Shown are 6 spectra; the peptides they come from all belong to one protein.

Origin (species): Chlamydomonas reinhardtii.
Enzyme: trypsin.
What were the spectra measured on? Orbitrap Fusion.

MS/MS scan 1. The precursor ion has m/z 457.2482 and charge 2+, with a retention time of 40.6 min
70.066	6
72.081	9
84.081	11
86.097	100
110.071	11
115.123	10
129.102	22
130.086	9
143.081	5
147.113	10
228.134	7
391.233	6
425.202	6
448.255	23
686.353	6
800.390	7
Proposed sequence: LNTHGPFK [99%]
Ions assigned: 147.113 y1, 391.233 y3, 448.255 y4, 686.353 y6, 800.390 y7, 228.134 b2, 129.102 y1-H2O, 130.086 y1-NH3, 70.066 imm P, 84.081 imm K-NH3, 86.097 imm L/I, 110.071 imm H

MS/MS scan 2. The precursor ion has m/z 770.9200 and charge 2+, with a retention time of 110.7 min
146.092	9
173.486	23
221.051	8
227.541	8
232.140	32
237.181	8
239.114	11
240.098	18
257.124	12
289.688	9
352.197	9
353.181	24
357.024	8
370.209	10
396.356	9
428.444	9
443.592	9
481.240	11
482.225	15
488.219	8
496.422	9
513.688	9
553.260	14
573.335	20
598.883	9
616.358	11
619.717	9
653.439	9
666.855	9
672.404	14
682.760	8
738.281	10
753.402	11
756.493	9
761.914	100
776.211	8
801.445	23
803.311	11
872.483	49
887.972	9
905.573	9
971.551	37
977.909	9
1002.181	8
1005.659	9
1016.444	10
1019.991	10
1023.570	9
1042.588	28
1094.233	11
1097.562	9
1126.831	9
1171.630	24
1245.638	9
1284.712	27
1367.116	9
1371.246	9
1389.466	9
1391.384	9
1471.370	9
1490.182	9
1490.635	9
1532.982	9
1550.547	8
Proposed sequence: QQLEAVAEVLLDGR [99%]
Ions assigned: 232.140 y2, 573.335 y5, 672.404 y6, 801.445 y7, 872.483 y8, 971.551 y9, 1042.588 y10, 1171.630 y11, 1284.712 y12, 257.124 b2, 370.209 b3, 239.114 b2-H2O, 240.098 b2-NH3, 352.197 b3-H2O, 353.181 b3-NH3, 481.240 b4-H2O, 482.225 b4-NH3, 553.260 b5-NH3, 761.914 precursor-H2O^2

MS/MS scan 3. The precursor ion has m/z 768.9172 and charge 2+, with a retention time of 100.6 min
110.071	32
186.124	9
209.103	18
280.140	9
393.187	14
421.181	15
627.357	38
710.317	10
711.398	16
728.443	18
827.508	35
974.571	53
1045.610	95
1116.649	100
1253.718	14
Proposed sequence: DPAHAAFVQAGAILR [99%]
Ions assigned: 728.443 y7, 827.508 y8, 974.571 y9, 1045.610 y10, 1116.649 y11, 1253.718 y12, 627.357 y12^2, 711.398 y14^2, 421.181 b4, 710.317 b7, 393.187 a4, 209.103 AH internal, 280.140 AHA internal, 110.071 imm H

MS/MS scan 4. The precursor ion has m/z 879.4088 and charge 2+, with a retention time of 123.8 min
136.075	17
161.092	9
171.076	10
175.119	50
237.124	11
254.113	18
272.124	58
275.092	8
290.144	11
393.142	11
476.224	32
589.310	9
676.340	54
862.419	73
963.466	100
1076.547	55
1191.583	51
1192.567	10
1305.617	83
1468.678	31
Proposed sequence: STTYNDLTWSLWDR [99%]
Ions assigned: 175.119 y1, 290.144 y2, 476.224 y3, 589.310 y4, 676.340 y5, 862.419 y6, 963.466 y7, 1076.547 y8, 1191.583 y9, 1305.617 y10, 1468.678 b12, 171.076 b2-H2O, 272.124 b3-H2O, 161.092 a2, 393.142 YND internal, 136.075 imm Y

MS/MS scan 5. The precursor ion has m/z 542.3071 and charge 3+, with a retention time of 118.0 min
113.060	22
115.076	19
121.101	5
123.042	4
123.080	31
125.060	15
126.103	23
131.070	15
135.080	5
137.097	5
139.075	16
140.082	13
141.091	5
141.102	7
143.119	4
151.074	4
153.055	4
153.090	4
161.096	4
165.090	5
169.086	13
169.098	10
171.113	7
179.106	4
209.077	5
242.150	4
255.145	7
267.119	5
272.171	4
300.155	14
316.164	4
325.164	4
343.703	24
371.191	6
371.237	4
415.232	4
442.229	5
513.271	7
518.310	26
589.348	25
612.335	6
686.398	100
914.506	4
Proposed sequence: VAEVAAAVDIPAFVPR [99%]
Ions assigned: 272.171 y2, 371.237 y3, 518.310 y4, 589.348 y5, 686.398 y6, 343.703 y6^2, 914.506 y8, 171.113 b2, 300.155 b3, 612.335 b7, 255.145 y2-NH3, 143.119 a2, 141.102 PA-CO internal, 169.098 PA internal, 242.150 VAA internal, 316.164 PAF internal, 371.191 AEVA internal, 415.232 PAFV internal

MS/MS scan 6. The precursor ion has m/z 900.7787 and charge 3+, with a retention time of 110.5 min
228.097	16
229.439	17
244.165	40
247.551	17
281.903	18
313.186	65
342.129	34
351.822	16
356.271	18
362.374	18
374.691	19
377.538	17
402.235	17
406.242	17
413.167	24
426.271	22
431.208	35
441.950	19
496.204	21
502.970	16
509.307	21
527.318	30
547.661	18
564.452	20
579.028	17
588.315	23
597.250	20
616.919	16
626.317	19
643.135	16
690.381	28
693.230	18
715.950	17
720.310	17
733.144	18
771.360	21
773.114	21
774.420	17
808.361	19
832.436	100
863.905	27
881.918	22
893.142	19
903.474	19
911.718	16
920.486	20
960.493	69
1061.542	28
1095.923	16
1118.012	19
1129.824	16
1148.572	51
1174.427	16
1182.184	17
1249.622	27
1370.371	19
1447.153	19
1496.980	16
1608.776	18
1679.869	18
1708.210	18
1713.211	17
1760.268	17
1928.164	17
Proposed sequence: IAQLTYTFPEDATTSTGAPFWSAPK [99%]
Ions assigned: 244.165 y2, 402.235 y4, 588.315 y5, 832.436 y7, 903.474 y8, 960.493 y9, 1061.542 y10, 1148.572 y11, 1249.622 y12, 881.918 y17^2, 313.186 b3, 426.271 b4, 527.318 b5, 690.381 b6, 509.307 b5-H2O, 920.486 b8-H2O, 342.129 PED internal, 413.167 PEDA internal, 431.208 PFW internal

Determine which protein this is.
E1 ubiquitin-activating enzyme (CHLRE_09g386400v5, A8J1C1).

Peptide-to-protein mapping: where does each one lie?
LNTHGPFK (245-252), QQLEAVAEVLLDGR (687-700), IAQLTYTFPEDATTSTGAPFWSAPK (723-747), DPAHAAFVQAGAILR (759-773), VAEVAAAVDIPAFVPR (791-806), STTYNDLTWSLWDR (956-969).

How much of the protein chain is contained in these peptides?
92 of 1061 residues; coverage 9%.